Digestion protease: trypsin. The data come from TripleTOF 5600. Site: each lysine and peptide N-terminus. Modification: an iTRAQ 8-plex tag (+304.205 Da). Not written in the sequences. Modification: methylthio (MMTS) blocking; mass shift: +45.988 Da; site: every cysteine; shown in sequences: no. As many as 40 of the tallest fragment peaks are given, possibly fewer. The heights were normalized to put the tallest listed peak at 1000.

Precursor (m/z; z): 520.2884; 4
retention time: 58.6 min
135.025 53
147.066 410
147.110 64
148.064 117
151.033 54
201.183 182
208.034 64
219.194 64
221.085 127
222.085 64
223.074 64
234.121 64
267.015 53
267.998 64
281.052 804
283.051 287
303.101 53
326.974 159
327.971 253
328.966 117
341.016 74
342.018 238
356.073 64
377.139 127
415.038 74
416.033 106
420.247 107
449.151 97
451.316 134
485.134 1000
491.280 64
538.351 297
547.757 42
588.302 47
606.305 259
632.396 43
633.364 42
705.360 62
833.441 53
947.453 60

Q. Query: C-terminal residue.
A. Lysine (K)

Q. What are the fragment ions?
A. 420.247 b1, 451.316 y1, 491.280 b2, 538.351 y2, 588.302 b3-18, 606.305 b3, 705.360 b4, 833.441 b5

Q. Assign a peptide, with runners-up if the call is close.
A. DADVQNFVSFISK - 99%

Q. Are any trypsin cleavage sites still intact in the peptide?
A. The peptide contains none.